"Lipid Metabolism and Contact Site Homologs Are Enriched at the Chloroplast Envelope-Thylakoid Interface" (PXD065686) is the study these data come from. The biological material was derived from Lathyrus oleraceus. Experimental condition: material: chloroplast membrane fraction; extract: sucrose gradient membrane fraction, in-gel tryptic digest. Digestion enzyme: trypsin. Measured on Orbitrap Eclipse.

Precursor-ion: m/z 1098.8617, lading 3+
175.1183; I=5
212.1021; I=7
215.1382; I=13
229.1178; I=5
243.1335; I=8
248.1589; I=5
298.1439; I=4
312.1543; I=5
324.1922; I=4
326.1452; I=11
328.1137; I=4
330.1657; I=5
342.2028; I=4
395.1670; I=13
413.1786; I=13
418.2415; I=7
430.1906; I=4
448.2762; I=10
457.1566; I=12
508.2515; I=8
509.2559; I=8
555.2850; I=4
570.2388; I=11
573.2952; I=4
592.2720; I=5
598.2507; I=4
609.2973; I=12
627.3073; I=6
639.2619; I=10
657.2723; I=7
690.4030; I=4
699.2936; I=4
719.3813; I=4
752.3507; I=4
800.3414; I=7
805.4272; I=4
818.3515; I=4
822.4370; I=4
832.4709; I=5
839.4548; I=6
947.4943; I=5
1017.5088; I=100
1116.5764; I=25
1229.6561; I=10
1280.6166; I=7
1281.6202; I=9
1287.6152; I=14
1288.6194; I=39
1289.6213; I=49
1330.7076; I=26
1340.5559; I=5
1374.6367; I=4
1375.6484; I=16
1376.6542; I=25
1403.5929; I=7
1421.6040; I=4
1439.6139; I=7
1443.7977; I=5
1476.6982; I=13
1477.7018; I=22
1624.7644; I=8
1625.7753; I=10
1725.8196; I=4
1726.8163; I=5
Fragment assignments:
mz,ion
248.16,y2
448.28,y4
690.40,y6
805.43,y7
1017.51,y9
509.26,y9 2+
1116.58,y10
1229.66,y11
1330.71,y12
1443.80,y13
1280.62,y24 2+
1340.56,b14
1439.61,b15
818.35,b9-H2O
1421.60,b15-H2O
312.15,internal DVP
326.15,internal PNN
328.11,internal PDD
330.17,internal EIS
413.18,internal PNNS
457.16,internal PDDE
570.24,internal PDDEI
627.31,internal PNNSIT
657.27,internal PDDEIS
Best hit: AADSSTTTTSQSSDVPNNSITLVPDDEISITK
How sure: 0.90
Not ruled out: nothing close
PTMs: none
Chemical formula: C135H224N36O59
Calculated monoisotopic mass: 3293.5634 Da
Error: -0.0 ppm
Matched intensity: 44%
Bond coverage: 12 of 31
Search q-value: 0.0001
Source protein: Thylakoid membrane protein slr0575 (KIW84_011567, A0A9D5BFD0)
Position in protein: 101-132
Species: Pisum sativum
Measured neutral mass: 3293.563 Da